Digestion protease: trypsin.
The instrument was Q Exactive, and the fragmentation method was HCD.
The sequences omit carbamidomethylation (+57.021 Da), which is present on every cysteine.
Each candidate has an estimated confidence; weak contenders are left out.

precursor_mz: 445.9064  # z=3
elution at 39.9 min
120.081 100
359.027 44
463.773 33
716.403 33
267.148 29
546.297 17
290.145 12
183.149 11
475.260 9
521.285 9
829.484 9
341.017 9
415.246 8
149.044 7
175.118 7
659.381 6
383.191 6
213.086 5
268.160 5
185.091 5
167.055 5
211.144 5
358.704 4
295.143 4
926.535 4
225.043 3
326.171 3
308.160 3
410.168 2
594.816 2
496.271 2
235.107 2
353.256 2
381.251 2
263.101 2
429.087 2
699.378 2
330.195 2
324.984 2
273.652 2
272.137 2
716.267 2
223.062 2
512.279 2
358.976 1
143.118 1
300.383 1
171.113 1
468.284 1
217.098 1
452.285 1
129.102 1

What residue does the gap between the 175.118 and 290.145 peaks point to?
gap=115.027; residue=asparagine (N) with deamidation; residue mass=115.027

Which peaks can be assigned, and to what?
imm F 120.081; internal-LG-CO 143.118; internal-LG 171.113; y1 175.118; internal-PL-CO 183.149; internal-DP-CO 185.091; internal-PL 211.144; internal-DP 213.086; internal-FD-CO 235.107; internal-FD 263.101; a2 267.148; y2-H2O 272.137; y5++ 273.652; y2 290.145; b2 295.143; internal-DPL 326.171; y6++ 330.195; y7++ 358.704; internal-PLGL 381.251; internal-DPLG 383.191; b3 410.168; y8++ 415.246; internal-PLGLA 452.285; y9++ 463.773; y4 475.260; y10-H2O++ 512.279; y10++ 521.285; y5 546.297; y11++ 594.816; y6 659.381; y7-NH3 699.378; y7 716.403; y8 829.484; y9 926.535

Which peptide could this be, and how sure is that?
- FFDPLGLAGKN(+0.98)R (very high)

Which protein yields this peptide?
Chlorophyll a-b binding protein, chloroplastic (AN1_LOCUS1714, A0A654EA44), residues 199 to 210 (other genes whose proteins hold it: 3).

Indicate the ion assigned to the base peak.
Peak at m/z 120.081, assigned imm F: the immonium ion of phenylalanine.